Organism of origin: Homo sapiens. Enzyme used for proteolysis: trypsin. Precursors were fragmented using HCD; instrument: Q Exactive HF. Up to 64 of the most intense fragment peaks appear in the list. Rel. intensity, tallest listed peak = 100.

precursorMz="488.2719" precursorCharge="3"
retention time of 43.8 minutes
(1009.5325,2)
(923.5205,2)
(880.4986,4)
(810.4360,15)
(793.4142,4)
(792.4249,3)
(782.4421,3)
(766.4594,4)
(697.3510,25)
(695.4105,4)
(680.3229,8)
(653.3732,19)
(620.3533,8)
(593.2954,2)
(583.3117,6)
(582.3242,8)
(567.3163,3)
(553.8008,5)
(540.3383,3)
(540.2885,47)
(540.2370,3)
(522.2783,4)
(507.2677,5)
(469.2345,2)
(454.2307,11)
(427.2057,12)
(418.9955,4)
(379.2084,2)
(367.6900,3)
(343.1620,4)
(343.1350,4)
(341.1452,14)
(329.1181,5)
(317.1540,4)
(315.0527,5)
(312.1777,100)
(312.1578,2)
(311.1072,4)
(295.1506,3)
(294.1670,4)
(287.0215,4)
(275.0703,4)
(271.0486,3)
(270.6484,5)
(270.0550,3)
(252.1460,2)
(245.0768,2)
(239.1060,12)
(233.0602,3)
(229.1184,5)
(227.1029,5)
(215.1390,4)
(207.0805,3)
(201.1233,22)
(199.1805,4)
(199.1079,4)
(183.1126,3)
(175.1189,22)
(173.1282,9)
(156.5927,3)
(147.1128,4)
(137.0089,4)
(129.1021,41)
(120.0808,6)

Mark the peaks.
175.1189 y1; 312.1777 y2; 156.5927 y2²⁺; 427.2057 y3; 540.2885 y4; 270.6484 y4²⁺; 653.3732 y5; 766.4594 y6; 880.4986 y7; 553.8008 y9²⁺; 229.1184 b2; 583.3117 b5; 697.3510 b6; 810.4360 b7; 923.5205 b8; 294.1670 y2-H2O; 295.1506 y2-NH3; 522.2783 y4-H2O; 680.3229 b6-NH3; 792.4249 b7-H2O; 793.4142 b7-NH3; 567.3163 b10-H2O²⁺; 201.1233 a2; 782.4421 a7; 199.1079 int PE-CO; 227.1029 int PE; 341.1452 int PEN; 454.2307 int PENL

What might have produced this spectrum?
DLKPENLILDHR - almost certain

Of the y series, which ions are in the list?
y1, y2, y3, y4, y5, y6, y7 and y9.

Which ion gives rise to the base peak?
m/z 312.1777 represents y2, namely the last 2 residues (HR), charge 1+.

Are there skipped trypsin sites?
No site was missed.

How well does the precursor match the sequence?
Theoretical m/z 488.2719; mass error -0.1 ppm.